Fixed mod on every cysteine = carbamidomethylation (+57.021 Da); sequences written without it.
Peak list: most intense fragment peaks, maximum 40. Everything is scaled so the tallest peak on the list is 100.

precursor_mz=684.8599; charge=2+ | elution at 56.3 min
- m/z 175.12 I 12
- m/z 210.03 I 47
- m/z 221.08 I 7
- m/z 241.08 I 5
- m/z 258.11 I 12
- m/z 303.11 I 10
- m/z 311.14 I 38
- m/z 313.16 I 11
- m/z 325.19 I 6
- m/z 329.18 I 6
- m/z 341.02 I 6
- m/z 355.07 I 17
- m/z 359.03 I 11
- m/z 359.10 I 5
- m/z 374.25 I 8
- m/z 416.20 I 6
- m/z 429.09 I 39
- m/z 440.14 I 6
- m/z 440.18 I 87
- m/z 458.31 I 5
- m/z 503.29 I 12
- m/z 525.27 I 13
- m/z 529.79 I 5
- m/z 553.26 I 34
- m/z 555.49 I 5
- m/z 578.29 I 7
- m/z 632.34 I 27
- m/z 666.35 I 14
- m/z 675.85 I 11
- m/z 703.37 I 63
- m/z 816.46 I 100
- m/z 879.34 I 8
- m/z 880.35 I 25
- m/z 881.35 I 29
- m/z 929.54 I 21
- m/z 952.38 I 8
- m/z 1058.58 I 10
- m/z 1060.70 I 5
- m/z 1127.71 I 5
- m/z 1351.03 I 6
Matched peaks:
y1 175.12
y3 374.25
y4 503.29
y5 632.34
y6 703.37
y7 816.46
y8 929.54
y9 1058.58
y9^2+ 529.79
b3 311.14
b4 440.18
b5 553.26
b6 666.35
a5 525.27
precursor-H2O^2+ 675.85
internal QE 258.11
internal EAK 329.18
Best hit: [-17.0265]-QAQEILAEEAKR
Reliability: secure
Molecular formula: C58H97N17O21 | Monoisotopic mass: 1367.7045 Da | Mass error: +0.6 ppm | Share of listed intensity explained: 63% | Bond coverage: 8 of 11 | Order taken from the database: Q1-Q3, A10-K11

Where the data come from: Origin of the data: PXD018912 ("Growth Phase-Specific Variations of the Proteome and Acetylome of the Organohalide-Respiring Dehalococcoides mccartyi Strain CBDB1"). The sample analysed here came from Dehalococcoides mccartyi CBDB1. Experimental condition: strain: CBDB1; material: cells; medium: carbonate-buffered synthetic medium with acetate, hydrogen and 1,2,3-trichlorobenzene. Cleavage enzyme: trypsin.